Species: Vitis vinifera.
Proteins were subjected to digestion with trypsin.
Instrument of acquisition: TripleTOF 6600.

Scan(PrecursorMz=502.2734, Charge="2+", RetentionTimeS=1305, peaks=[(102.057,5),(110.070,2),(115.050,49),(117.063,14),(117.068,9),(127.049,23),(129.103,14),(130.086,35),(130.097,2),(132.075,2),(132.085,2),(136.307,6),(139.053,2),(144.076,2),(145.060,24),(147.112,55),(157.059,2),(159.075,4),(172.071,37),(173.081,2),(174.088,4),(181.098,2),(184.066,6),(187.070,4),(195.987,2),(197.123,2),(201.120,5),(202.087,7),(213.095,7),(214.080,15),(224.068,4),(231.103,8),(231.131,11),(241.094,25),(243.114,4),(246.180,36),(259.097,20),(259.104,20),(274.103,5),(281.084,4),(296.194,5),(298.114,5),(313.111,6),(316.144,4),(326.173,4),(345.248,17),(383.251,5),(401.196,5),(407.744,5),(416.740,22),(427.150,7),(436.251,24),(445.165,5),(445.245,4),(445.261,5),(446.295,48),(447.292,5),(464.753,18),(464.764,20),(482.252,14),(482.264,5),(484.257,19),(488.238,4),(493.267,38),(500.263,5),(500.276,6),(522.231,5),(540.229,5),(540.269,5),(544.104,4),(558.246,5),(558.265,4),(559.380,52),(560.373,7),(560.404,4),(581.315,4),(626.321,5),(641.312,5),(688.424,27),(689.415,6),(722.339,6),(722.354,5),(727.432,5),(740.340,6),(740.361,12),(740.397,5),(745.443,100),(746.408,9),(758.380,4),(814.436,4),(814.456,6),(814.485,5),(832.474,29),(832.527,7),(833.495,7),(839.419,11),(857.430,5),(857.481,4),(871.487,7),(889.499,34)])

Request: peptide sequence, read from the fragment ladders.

A neutral mass of 1002.532 Da follows from the precursor at m/z 502.2734 with charge 2+.

y-ion ladder, read starting at the C-terminus, from H2O plus a proton (19.018):
y1 147.112: +128.094 = K
y2 246.180: +99.068 = V
y3 345.248: +99.068 = V
y4 446.295: +101.047 = T
y5 559.380: +113.085 = L/I
y6 688.424: +129.044 = E
y7 745.443: +57.019 = G
y8 832.474: +87.031 = S
y9 889.499: +57.025 = G
Last y -> MH+ (whole peptide): 114.04 = maybe N, or G + G

b ions: N-terminus first, starting mass one proton (1.007):
b? 115.050: +114.043 = maybe N, or G + G
b? 172.071: +57.021 = G
b? 259.104: +87.033 = S
b? 445.165: +186.061 = perhaps W, or A + D, or E + G (order unknown)
b? 558.246: +113.081 = L/I
b? 857.430: +299.184 = an open gap
Last b ion to whole peptide (MH+, less water): 128.10 = K

Sequence with mass gaps: <114.043>GSGELTVVK. L stands for leucine or isoleucine, which have the same mass.

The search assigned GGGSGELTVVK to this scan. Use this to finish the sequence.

114.043 Da is GG, whose residues add up to 114.043.
Peptide mass: 1002.535 Da (calculated).

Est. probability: 0.99
Matched peaks: 745.443: y(7); 147.112: y(1); 559.380: y(5); 115.050: b(2); 446.295: y(4); 493.267: prec-H2O^2+; 172.071: b(3); 246.180: y(2); 130.086: y(1)-NH3; 889.499: y(9); 832.474: y(8); 688.424: y(6); 241.094: b(4)-H2O; 436.251: y(9)-H2O^2+; 145.060: int(GS); 127.049: int(GS-H2O); 416.740: y(8)^2+; 259.104: b(4); 464.753: y(10)-H2O^2+; 345.248: y(3); 117.063: int(GS-CO); 129.103: y(1)-H2O; 740.361: b(9)-H2O; 839.419: b(10)-H2O; 231.103: a(4); 427.150: b(6)-H2O; 871.487: y(9)-H2O; 560.373: y(5) 13C; 814.456: y(8)-H2O; 689.415: y(6) 13C; 447.292: y(4) 13C; 857.430: b(10); 102.057: immonium E; 201.120: int(TV); 274.103: int(SGE); 298.114: b(5)-H2O; 401.196: int(GELT); 445.165: b(6); 558.246: b(7); 727.432: y(7)-H2O; 159.075: int(GE-CO); 187.070: int(GE); 445.245: y(9)^2+; 144.076: a(3)